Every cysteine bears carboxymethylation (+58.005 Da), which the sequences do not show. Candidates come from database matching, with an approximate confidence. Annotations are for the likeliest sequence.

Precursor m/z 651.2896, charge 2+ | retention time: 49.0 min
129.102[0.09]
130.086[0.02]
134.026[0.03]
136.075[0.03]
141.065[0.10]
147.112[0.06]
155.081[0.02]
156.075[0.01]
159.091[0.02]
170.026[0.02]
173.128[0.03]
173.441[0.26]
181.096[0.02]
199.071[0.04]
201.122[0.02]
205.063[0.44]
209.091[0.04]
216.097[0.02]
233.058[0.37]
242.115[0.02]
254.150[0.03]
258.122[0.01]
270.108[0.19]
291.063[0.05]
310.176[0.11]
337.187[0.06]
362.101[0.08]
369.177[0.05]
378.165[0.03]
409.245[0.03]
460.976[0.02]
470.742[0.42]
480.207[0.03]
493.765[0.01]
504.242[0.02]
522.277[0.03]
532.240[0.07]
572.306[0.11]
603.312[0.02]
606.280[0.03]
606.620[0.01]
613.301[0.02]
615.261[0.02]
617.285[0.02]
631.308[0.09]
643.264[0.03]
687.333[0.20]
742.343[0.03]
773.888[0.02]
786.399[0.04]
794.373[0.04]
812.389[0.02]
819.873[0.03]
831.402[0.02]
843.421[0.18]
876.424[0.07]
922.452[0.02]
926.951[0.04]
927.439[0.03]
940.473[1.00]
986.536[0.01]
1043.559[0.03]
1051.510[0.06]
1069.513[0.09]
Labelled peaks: y1-H2O = 129.102 | y1-NH3 = 130.086 | imm(Y) = 136.075 | y1 = 147.112 | PG internal = 155.081 | a2 = 205.063 | b2 = 233.058 | PGV internal = 254.150 | CE internal = 291.063 | y2 = 310.176 | b3 = 362.101 | PGVD internal = 369.177 | VDY internal = 378.165 | y3 = 409.245 | y8^2 = 470.742 | PGVDY internal = 532.240 | y4 = 572.306 | PGVDYV internal = 631.308 | y5 = 687.333 | y6 = 786.399 | y7 = 843.421 | y8 = 940.473 | y9-H2O = 1051.510 | y9 = 1069.513
Sequence: ACEPGVDYVYK - almost certain
Molecular formula: C58H84N12O20S
Calculated mass: 1300.5646 Da
Explained intensity: 71%

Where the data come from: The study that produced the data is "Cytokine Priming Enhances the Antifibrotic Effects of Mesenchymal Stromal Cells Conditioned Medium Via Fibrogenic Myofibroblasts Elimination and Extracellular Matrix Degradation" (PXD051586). organism=Homo sapiens. Recorded for this sample: strain: adipose-derived mesenchymal stromal cells; material: conditioned medium; treatment: none (resting); extract: proteins retained on 3 kDa filter. The peptides result from digestion with trypsin. What were the spectra measured on? Orbitrap Fusion.